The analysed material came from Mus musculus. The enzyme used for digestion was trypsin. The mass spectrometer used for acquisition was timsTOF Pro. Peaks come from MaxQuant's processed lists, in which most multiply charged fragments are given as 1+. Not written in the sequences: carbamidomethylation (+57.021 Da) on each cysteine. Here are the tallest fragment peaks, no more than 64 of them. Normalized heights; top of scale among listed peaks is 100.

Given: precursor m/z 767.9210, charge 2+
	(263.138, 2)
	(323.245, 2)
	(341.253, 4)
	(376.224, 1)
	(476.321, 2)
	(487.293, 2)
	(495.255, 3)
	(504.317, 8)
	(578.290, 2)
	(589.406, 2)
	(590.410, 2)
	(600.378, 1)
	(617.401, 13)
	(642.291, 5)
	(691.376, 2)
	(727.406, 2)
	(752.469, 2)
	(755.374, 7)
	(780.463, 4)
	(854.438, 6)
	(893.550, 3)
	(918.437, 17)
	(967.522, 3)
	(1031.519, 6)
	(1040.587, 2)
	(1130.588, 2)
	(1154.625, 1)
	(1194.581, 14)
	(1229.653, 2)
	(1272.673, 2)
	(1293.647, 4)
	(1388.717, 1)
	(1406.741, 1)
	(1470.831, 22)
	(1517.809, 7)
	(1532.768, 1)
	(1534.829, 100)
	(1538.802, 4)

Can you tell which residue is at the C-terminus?
Residue: lysine (K).

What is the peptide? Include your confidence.
KLVYLYLM(ox)NYAK
How sure: high

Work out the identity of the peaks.
y4 = 495.255, y5 = 642.291, y6 = 755.374, y7 = 918.437, y8 = 1031.519, y9 = 1194.581, y10 = 1293.647, y11 = 1406.741, b3 = 341.253, b4 = 504.317, b5 = 617.401, b6 = 780.463, b7 = 893.550, b8 = 1040.587, b9 = 1154.625, b11 = 1388.717, y5-CH4SO = 578.290, y6-CH4SO = 691.376, y7-CH4SO = 854.438, y8-CH4SO = 967.522, y9-CH4SO = 1130.588, y10-CH4SO = 1229.653, b3-H2O = 323.245, b4-NH3 = 487.293, b5-NH3 = 600.378, a4 = 476.321, a5 = 589.406, a6 = 752.469, parent = 1534.829, internal-LVY = 376.224

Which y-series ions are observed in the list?
y4, y5, y6, y7, y8, y9, y10 and y11.

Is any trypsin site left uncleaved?
Number missed: 1, directly after K1.

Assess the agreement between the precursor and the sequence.
The expected m/z is 767.9205, making the error +0.6 ppm.

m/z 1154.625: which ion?
The signal at m/z 1154.625 is annotated b9: the first 9 residues (KLVYLYLMN), charge 1+.